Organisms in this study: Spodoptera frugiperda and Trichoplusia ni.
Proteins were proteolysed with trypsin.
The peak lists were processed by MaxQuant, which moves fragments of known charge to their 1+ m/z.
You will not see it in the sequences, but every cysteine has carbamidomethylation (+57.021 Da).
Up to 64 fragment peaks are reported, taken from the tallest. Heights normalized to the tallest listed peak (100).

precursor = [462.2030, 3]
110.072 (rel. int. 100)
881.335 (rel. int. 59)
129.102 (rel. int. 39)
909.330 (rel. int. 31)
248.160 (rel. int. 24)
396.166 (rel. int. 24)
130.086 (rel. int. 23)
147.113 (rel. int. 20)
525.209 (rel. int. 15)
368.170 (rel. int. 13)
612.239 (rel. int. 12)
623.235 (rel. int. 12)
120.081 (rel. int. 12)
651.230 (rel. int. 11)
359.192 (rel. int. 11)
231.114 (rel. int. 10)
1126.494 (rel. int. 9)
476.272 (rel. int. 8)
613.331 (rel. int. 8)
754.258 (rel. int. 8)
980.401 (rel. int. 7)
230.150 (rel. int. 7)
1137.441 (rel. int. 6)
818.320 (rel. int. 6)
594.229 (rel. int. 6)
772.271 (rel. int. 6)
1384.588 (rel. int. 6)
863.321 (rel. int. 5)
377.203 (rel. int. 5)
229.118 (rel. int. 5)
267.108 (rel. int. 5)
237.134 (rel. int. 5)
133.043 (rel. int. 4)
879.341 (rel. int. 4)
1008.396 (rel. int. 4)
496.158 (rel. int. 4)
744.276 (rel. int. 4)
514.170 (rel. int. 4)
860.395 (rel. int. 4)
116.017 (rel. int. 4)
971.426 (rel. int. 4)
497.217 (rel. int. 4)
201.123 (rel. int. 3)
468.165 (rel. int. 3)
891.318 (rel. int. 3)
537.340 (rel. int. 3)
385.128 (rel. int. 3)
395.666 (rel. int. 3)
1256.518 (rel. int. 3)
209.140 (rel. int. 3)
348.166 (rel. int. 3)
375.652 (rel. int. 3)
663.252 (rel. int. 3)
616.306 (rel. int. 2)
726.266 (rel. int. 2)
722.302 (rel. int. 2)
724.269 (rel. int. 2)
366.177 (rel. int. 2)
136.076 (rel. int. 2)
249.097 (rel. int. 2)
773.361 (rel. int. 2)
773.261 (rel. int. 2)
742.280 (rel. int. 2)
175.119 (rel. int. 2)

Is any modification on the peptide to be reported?
Yes (cyclisation to pyroglutamate on the N-terminus).

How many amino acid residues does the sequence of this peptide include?
11 residues long.

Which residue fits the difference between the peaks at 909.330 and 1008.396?
The interval measures 99.066 and matches valine (V), residue mass 99.068.

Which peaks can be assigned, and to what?
147.113 [y1 +K], 248.160 [y2 +T], 377.203 [y3 +E], 476.272 [y4 +V], 613.331 [y5 +H], 773.361 [y6 +C], 860.395 [y7 +S], 1126.494 [y9 +HE], 396.166 [b3 +[-17.0265]-QFH], 525.209 [b4 +E], 612.239 [b5 +S], 772.271 [b6 +C], 909.330 [b7 +H], 1008.396 [b8 +V], 1137.441 [b9 +E], 129.102 [y1-H2O], 130.086 [y1-NH3], 230.150 [y2-H2O], 359.192 [y3-H2O], 971.426 [y8-H2O], 594.229 [b5-H2O], 754.258 [b6-H2O], 891.318 [b7-H2O], 231.114 [a2], 368.170 [a3], 497.217 [a4], 744.276 [a6], 881.335 [a7], 980.401 [a8], 1384.588 [prec], 201.123 [VE-CO internal], 209.140 [HV-CO internal], 229.118 [VE internal], 237.134 [HV internal], 249.097 [HE-H2O internal], 267.108 [HE internal], 348.166 [HVE-H2O internal], 366.177 [HVE internal], 385.128 [SCH internal], 514.170 [HESC internal], 110.072 [imm(H)], 120.081 [imm(F)], 133.043 [imm(C(cam))]

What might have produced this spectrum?
[-17.0265]-QFHESCHVETK, probability 99%

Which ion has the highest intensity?
The peak at m/z 110.072 belongs to imm(H), i.e. the immonium ion of histidine.